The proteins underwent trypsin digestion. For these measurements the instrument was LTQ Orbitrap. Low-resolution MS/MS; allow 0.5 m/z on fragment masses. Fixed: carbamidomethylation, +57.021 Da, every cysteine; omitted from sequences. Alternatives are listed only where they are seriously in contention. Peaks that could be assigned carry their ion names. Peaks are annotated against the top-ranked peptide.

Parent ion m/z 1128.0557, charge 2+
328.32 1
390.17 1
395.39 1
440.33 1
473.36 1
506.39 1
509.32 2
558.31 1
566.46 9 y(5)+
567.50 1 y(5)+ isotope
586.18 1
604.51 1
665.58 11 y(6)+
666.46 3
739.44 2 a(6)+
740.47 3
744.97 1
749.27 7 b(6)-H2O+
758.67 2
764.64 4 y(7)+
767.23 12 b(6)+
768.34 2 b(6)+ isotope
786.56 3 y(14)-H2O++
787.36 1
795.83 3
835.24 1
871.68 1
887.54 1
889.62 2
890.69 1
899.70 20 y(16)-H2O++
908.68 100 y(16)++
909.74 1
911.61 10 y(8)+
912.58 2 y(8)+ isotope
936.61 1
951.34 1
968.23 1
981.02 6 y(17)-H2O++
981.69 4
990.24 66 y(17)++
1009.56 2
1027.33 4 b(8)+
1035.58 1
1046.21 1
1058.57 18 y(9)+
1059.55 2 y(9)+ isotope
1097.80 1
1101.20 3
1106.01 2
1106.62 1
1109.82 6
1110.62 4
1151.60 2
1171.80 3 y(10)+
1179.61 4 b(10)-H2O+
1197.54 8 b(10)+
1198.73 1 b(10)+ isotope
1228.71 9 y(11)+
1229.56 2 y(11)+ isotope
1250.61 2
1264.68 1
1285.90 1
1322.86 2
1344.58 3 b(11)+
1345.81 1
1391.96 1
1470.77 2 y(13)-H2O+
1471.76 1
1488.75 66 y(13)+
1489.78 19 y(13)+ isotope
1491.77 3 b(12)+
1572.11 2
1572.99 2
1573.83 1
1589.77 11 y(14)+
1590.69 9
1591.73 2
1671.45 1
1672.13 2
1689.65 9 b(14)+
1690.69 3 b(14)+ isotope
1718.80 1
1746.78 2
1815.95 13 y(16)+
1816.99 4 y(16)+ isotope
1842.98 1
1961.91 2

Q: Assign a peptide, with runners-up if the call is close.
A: FEYPETPYGIFFVVGNTFK
Confidence in the match: very strong
Not ruled out: nothing close

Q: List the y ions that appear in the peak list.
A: y5, y6, y7, y8, y9, y10, y11, y13, y14, y16 and y17.

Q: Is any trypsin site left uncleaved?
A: There are none.

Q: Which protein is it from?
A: NAD-specific glutamate dehydrogenase (GDH2, P33327), residues 552 to 570.

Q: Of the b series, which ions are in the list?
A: b6, b8, b10, b11, b12 and b14.